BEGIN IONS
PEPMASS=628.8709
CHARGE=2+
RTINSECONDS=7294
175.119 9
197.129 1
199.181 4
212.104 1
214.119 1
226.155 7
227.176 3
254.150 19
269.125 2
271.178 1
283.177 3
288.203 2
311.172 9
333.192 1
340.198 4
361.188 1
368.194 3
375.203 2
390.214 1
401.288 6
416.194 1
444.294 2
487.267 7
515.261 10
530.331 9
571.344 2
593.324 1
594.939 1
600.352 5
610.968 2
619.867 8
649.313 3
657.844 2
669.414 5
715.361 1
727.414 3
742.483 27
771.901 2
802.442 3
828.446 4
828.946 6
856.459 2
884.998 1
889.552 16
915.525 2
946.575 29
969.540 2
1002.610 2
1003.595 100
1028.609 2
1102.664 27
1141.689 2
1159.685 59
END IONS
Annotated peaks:
175.119	y1 +R
288.203	y2 +L
401.288	y3 +L
530.331	y4 +E
742.483	y6 +IV
889.552	y7 +F
946.575	y8 +G
1003.595	y9 +G
1102.664	y10 +V
1159.685	y11 +G
254.150	b3 +PGV
311.172	b4 +G
368.194	b5 +G
515.261	b6 +F
727.414	b8 +IV
856.459	b9 +E
969.540	b10 +L
271.178	y2-NH3
571.344	y11-H2O++
226.155	a3
283.177	a4
340.198	a5
487.267	a6
619.867	prec-H2O++
199.181	internal-LL-CO
214.119	internal-GVG
227.176	internal-LL
361.188	internal-VGGF
375.203	internal-GGFI
Hits:
1) PGVGGFIVELLR | confident
Modified residues: none
Chemical formula: C59H97N15O15
Calculated monoisotopic mass: 1255.7289 Da
Mass error: -1.3 ppm
Explained intensity: 87%
Bond coverage: 10 of 11
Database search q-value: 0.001
From protein: Cytochrome b6 (petB, Q00471)
Stretches of unproven order: I7-V8

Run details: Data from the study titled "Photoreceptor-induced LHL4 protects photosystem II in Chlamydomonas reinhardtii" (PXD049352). This sample is of Chlamydomonas reinhardtii origin. Proteolytic enzyme: trypsin. Run on Orbitrap Exploris 480.